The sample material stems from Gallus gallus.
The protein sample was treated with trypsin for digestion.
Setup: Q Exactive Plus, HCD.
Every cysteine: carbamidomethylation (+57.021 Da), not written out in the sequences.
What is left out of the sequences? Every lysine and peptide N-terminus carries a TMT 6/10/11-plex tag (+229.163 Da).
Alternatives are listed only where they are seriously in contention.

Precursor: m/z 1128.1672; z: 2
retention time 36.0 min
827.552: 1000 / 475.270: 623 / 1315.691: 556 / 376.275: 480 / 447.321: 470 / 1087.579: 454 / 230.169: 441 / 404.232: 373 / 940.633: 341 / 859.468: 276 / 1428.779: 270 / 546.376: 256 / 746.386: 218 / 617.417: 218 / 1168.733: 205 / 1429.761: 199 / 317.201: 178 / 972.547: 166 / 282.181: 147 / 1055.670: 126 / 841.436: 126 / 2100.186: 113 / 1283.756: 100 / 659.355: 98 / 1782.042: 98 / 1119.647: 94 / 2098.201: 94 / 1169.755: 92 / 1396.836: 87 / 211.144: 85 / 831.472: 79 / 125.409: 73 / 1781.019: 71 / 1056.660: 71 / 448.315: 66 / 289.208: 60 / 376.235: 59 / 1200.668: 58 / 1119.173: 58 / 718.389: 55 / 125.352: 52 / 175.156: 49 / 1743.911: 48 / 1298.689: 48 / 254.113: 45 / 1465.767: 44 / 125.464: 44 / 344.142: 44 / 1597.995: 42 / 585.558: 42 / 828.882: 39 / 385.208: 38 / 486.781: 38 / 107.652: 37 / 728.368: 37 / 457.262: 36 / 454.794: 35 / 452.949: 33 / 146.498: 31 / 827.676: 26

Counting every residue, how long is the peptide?
18 residues long.

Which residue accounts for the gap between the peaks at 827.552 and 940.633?
Subtraction gives 113.081, which matches the residue mass of leucine or isoleucine (L/I) (113.084).

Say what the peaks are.
y1: 376.275
y3: 546.376
y4: 617.417
y6: 827.552
y7: 940.633
y8: 1055.670
y9: 1168.733
y10: 1283.756
y11: 1396.836
b1: 317.201
b2: 404.232
b3: 475.270
b5: 659.355
b6: 746.386
b7: 859.468
b8: 972.547
b9: 1087.579
b10: 1200.668
b11: 1315.691
b12: 1428.779
b3-H2O: 457.262
b6-H2O: 728.368
a1: 289.208
a2: 376.235
a6: 718.389
a7: 831.472
precursor-H2O++: 1119.173
precursor-NH3++: 1119.647
int IP: 211.144
int PLA: 282.181
int DLD: 344.142
int PSSL: 385.208
cleaved tag: 230.169

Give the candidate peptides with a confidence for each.
SSAPSSLLDLDIPLAVAK
Confidence in the match: 99%

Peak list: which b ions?
b1, b2, b3, b5, b6, b7, b8, b9, b10, b11 and b12.

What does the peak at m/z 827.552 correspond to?
The ion at m/z 827.552 is y6, corresponding to the last 6 residues (PLAVAK), charge 1+.

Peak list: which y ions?
y1, y3, y4, y6, y7, y8, y9, y10 and y11.

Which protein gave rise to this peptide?
Na(+)/H(+) exchange regulatory cofactor NHE-RF1 (NHERF1, Q5ZM14), residues 289 to 306; it is shared, with other genes numbering 1.